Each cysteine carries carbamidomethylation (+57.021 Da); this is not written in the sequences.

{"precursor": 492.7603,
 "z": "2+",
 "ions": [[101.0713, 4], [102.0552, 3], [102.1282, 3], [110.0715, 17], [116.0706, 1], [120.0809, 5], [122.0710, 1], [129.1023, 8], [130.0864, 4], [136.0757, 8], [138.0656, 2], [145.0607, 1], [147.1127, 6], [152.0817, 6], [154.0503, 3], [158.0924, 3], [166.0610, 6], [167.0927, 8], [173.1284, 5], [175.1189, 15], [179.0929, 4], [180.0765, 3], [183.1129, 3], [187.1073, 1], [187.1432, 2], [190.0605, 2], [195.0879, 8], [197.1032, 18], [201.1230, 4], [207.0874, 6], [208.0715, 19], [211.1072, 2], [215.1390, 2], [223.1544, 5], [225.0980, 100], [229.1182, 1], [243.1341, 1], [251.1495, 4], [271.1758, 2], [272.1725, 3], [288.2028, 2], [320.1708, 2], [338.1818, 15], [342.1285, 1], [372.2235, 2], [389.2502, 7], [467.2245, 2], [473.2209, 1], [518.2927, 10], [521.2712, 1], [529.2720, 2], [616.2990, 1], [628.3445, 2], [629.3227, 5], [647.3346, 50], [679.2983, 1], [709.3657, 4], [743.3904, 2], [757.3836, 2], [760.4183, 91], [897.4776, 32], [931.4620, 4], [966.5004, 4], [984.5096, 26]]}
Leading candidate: SHIEETLR
How sure: 0.99
Competing matches: none found
Modifications: none | Elemental formula: C41H69N13O15 | Monoisotopic mass: 983.5036 Da | Precursor mass error: +2.5 ppm | Bonds covered: 7 of 7 | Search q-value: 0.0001 | Neutral mass: 983.506 Da | Order not fixed by the main ion series: none
Matched peaks: b2 = 225.0980; y6 = 760.4183; y5 = 647.3346; y7 = 897.4776; precursor = 984.5096; a2 = 197.1032; Imm-H = 110.0715; y1 = 175.1189; b3 = 338.1818; y4 = 518.2927; y3 = 389.2502; b2-H2O = 207.0874; int(HI-CO) = 223.1544; y5-H2O = 629.3227; int(HI) = 251.1495; Imm-E = 102.0552; y1-NH3 = 158.0924; y2-NH3 = 271.1758; b3-H2O = 320.1708; b4 = 467.2245; int(TL-CO) = 187.1432; int(TL) = 215.1390; y3-NH3 = 372.2235; y6-NH3 = 743.3904; y2 = 288.2028; int(IE) = 243.1341; int(IEET) = 473.2209; b6-H2O = 679.2983

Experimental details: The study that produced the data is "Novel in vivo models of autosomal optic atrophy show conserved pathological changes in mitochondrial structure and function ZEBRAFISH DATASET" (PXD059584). Sample organism: Danio rerio. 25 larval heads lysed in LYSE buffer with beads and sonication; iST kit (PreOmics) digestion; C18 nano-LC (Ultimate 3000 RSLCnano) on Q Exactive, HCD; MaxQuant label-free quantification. The sample: material: larval heads. Cleavage enzyme: trypsin. Spectrometer: Q Exactive. The software merged each recognised isotope cluster into one peak at charge 1.